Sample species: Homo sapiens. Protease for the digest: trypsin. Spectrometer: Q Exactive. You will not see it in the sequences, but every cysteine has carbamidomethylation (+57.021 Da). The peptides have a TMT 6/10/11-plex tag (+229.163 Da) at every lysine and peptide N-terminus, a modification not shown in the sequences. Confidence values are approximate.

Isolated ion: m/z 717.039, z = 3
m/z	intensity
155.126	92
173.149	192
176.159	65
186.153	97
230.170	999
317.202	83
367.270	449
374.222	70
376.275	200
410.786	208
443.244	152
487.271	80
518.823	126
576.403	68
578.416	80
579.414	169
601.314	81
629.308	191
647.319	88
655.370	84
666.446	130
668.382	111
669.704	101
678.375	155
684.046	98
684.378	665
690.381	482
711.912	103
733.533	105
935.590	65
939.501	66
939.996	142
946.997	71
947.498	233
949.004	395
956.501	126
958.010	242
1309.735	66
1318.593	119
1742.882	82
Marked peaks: cleaved tag (230.170), b1 (317.202), y2++ (367.270), b2 (374.222), y1 (376.275), b3-H3PO4 (443.244), y5++ (518.823), b5-H3PO4 (629.308), y8++ (655.370), parent-H3PO4+++ (684.378), y9++ (711.912), y2 (733.533), y4 (935.590), y8 (1309.735), b12-H3PO4 (1318.593)
Assignment: SGS(ph)GEIGSETSDKK
Confidence: 99%
PTMs: phosphorylation on S3
Formula: C78[13C]12H153N19[15N]3O35P
Calculated mass: 2148.0920 Da
Intensity explained: 49%
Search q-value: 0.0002
Protein's organism: Homo sapiens